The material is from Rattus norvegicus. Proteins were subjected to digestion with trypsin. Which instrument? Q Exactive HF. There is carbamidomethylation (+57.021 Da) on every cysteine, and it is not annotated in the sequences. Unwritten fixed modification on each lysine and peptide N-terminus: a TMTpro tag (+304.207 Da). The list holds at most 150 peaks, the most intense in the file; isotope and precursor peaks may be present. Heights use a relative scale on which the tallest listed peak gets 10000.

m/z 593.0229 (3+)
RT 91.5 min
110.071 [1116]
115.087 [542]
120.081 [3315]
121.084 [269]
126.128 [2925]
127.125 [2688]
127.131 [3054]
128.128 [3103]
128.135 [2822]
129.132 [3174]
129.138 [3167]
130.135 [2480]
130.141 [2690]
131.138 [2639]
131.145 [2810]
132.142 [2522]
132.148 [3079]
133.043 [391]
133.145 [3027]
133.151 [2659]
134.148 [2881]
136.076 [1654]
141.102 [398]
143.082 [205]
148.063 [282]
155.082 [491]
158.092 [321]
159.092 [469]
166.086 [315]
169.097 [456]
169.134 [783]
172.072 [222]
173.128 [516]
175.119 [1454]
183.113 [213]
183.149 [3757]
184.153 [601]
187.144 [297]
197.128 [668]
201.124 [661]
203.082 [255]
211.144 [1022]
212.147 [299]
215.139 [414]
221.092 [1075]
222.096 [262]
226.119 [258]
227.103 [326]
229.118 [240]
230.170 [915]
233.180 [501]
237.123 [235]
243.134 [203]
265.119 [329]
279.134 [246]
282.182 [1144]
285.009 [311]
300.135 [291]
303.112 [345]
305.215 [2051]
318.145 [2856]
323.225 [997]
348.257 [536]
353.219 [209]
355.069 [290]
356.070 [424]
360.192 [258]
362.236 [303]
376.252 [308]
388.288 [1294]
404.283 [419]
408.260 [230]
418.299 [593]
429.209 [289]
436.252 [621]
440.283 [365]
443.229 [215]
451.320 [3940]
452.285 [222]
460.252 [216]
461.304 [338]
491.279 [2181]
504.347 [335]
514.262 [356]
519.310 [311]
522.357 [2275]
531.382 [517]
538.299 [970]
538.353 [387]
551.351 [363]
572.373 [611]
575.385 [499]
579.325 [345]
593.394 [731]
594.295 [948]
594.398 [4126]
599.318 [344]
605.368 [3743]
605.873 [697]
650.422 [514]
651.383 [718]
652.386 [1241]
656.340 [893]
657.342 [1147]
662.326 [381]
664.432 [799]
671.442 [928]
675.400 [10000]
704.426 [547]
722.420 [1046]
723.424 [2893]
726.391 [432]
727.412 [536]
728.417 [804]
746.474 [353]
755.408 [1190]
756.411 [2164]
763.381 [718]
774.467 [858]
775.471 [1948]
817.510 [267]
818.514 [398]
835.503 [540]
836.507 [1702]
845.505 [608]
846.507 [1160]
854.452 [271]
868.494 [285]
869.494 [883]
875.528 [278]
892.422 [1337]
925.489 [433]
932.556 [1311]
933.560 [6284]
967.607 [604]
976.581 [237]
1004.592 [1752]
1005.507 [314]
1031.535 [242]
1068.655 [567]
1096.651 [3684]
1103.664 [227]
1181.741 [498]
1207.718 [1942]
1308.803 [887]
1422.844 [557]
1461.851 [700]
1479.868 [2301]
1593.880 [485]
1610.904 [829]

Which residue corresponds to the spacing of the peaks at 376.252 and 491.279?
gap=115.027; residue=aspartate (D); residue mass=115.027

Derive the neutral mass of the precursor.
From (m/z − 1.00728) × 3 we get 1776.047 Da.

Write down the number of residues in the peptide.
Residue count: 14.

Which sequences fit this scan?
ADLAVAPLAITYVR
Posterior probability: 99%
Next best: n/a

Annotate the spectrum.
tag reporter at 126.128, tag reporter at 127.125, tag reporter at 127.131, tag reporter at 128.128, tag reporter at 128.135, tag reporter at 129.132, tag reporter at 129.138, tag reporter at 130.135, tag reporter at 130.141, tag reporter at 131.138, tag reporter at 131.145, tag reporter at 132.142, tag reporter at 132.148, tag reporter at 133.145, tag reporter at 133.151, tag reporter at 134.148, immonium Y at 136.076, y1-NH3 at 158.092, y1 at 175.119, internal APL at 282.182, whole tag at 305.215, a1 at 348.257, internal APLA at 353.219, b1 at 376.252, b2 at 491.279, y4 at 538.299, y5 at 651.383, b4 at 675.400, y6 at 722.420, a5 at 746.474, b5 at 774.467, a6 at 817.510, y7 at 835.503, b6 at 845.505, y8 at 932.556

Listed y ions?
y1, y4, y5, y6, y7 and y8.